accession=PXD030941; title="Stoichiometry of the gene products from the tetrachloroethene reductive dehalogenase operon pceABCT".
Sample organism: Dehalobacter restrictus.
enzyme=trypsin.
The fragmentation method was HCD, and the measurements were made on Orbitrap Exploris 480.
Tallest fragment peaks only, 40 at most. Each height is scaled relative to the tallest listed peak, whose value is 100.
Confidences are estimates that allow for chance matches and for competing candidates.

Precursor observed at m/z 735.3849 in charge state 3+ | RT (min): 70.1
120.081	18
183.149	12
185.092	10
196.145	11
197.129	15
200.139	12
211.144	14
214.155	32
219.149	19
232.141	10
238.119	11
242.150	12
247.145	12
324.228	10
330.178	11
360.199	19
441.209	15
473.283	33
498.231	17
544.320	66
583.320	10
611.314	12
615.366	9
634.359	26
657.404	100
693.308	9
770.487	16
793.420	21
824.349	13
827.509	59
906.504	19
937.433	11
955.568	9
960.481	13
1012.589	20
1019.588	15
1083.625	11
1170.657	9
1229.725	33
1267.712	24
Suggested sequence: VFSTEEMIPSAGQGILAIQGR
Probability correct: 0.99
Elemental formula: C96H158N26O31S
Calculated monoisotopic mass: 2203.1307 Da
Share of listed intensity explained: 69%
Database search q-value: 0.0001
Protein's organism: Dehalobacter restrictus
Neutral mass: 2203.133 Da
Annotated peaks:
y6	657.404
y5	544.320
y8	827.509
y4	473.283
y13²⁺	634.359
y13	1267.712
y10	1012.589
a2	219.149
y3	360.199
immonium F	120.081
int. PSAGQG	498.231
y7	770.487
int. PSAGQ	441.209
int. IP	211.144
b7	824.349
int. IP-CO	183.149
b2	247.145
y11	1083.625
b8	937.433
int. PS	185.092
y2	232.141
y9	955.568
y12	1170.657
b6	693.308
Looks chimeric with: QLPLLLYQIQNK [z=2] - b2 242.150, y6 793.420, y7 906.504, y8 1019.588, y10 1229.725